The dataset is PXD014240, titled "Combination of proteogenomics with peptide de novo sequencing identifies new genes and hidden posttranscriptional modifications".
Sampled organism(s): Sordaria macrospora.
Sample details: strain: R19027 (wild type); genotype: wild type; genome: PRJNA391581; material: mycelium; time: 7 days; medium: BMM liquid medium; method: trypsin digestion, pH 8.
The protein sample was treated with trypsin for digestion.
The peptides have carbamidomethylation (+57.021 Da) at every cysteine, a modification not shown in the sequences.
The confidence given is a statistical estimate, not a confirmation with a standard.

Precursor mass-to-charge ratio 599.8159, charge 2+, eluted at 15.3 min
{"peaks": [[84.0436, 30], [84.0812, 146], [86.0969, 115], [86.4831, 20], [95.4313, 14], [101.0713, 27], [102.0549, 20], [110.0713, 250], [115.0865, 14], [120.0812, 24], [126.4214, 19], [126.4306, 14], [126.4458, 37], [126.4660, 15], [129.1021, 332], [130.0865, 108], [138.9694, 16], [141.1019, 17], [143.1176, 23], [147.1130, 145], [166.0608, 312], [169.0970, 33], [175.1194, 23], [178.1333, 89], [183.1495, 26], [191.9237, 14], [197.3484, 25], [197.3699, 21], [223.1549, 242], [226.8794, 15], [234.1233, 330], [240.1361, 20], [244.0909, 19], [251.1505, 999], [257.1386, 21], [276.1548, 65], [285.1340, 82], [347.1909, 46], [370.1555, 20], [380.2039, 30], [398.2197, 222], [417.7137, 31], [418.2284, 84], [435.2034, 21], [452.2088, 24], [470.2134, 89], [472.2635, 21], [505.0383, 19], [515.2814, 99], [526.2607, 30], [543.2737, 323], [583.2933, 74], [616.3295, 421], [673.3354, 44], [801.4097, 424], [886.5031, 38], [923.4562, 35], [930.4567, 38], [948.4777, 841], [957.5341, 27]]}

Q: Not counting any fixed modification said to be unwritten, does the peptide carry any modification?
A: Negative.

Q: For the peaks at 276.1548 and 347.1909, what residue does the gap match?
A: The residue mass of alanine (A) is 71.0371, which matches the gap of 71.0361.

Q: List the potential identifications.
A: LHFGQPTAAEK, 99%

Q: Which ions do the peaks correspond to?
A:
84.0436 Imm-E-H2O
84.0812 Imm-K-NH3
86.0969 Imm-L/I
101.0713 Imm-Q
102.0549 Imm-E
110.0713 Imm-H
120.0812 Imm-F
129.1021 y1-H2O
130.0865 y1-NH3
147.1130 y1
223.1549 a2
251.1505 b2
257.1386 internal-HF-CO
276.1548 y2
285.1340 internal-HF
347.1909 y3
380.2039 b3-H2O
398.2197 b3
417.7137 b8-H2O++
418.2284 y4
470.2134 internal-HFGQ
543.2737 y10++
583.2933 b5
616.3295 y6
801.4097 y8
930.4567 y9-H2O
948.4777 y9

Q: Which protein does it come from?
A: Probable Xaa-Pro aminopeptidase P (SMACR_08089, A0A8S8ZKU6), residues 498 to 508.

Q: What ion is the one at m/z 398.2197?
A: The ion b3 gives the peak at m/z 398.2197; it corresponds to the first 3 residues (LHF), charge 1+.

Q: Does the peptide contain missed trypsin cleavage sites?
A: No, none.

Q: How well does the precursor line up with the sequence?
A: m/z (calc) = 599.8144; error = +2.5 ppm.